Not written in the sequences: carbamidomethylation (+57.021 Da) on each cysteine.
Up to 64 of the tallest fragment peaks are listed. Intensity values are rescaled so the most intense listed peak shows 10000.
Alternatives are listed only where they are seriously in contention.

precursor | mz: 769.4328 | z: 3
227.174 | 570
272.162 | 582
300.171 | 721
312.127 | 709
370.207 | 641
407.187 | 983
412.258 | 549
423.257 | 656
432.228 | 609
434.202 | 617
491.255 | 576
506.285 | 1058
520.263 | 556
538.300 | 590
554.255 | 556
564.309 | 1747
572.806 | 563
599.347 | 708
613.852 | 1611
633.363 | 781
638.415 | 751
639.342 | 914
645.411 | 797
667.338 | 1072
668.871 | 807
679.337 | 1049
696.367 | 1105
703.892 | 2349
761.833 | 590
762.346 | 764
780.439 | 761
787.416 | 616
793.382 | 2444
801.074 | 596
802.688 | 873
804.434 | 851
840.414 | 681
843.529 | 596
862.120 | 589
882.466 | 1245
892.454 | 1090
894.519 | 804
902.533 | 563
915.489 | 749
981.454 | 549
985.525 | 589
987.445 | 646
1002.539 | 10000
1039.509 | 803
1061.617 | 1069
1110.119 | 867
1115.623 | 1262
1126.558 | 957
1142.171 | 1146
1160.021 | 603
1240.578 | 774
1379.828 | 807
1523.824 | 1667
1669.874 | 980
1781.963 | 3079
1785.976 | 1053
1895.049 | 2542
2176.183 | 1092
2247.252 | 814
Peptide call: ANLIILFDKYLPTCLDKLR
Certainty: good, 90%
Mods: only the fixed ones | Elemental formula: C107H176N26O28S | Error: -4.4 ppm | Matched intensity: 34% | Cleavages seen: 7 of 18 | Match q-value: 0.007 | Protein match: Dynein axonemal heavy chain 17 (Dnah17, Q69Z23) | Protein positions: 2273-2291 | Protein's organism: Mus musculus | Precursor neutral mass: 2305.277 Da | Stretches of unproven order: A1-I4, F7-D8, K9-Y10, P12-T13, C14-R19
What each peak is: {"804.434": "y6", "1002.539": "y8", "1115.623": "y9", "703.892": "y11++", "1781.963": "y14", "1895.049": "y15", "412.258": "b4", "638.415": "b6", "787.416": "y6-NH3", "985.525": "y8-NH3", "882.466": "y14-H2O++"}

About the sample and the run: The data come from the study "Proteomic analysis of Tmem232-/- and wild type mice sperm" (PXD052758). Species: Mus musculus. Protease: trypsin. Which instrument? timsTOF Pro. These are deconvoluted peaks, so an ion of higher charge, the precursor included, can appear at its 1+ m/z.